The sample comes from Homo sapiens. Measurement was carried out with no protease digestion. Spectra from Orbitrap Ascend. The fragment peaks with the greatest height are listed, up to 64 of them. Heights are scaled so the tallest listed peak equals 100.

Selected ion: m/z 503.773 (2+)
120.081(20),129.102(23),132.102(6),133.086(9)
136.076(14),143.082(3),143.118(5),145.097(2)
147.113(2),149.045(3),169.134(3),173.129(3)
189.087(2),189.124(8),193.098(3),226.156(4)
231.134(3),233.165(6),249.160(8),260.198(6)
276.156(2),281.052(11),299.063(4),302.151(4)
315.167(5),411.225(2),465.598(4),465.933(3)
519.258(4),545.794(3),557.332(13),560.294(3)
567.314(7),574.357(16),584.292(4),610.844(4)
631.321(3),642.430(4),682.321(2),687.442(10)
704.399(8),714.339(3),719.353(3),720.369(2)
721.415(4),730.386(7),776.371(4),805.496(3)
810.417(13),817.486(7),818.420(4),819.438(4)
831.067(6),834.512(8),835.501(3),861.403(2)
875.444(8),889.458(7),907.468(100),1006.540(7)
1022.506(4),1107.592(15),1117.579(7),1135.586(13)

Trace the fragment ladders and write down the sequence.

Charge 2+ and m/z 503.773 put the neutral mass of the precursor at 1005.531 Da.

Beginning at water plus a proton (19.018), read the y ions from the C-terminus:
y1 132.102: +113.084 = L/I
y2 189.124: +57.022 = G
y3 276.156: +87.032 = S
y5 519.258: +243.102 = tentatively D + K, or D + Q, or E + N, or G + W, order unknown
y6 682.321: +163.063 = Y
y7 810.417: +128.096 = K
y8 907.468: +97.051 = P
Intact peptide (MH+) less the final y ion: 99.07 = V

The b ions, taken from the N-terminus, build up from a proton (1.007):
b? 818.420: +817.413 = a stretch of undetermined residues
b? 875.444: +57.024 = G
From the last b ion to the whole peptide (MH+, less water): 113.08 = L/I

Partial sequence: VPKY{243.102}SGL. I and L are not distinguished.

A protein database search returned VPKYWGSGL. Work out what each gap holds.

The gap of 243.102 is WG, calculated 243.101.
The whole peptide comes to 1005.528 Da, against 1005.531 measured.

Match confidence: firm
Peak identities: 907.468 y8; 136.076 imm(Y); 810.417 y7; 189.124 y2; 875.444 b8; 1006.540 prec; 889.458 y8-H2O; 132.102 y1; 315.167 y4-H2O; 519.258 y5; 818.420 b7; 169.134 a2; 719.353 int PKYWGS; 682.321 y6; 276.156 y3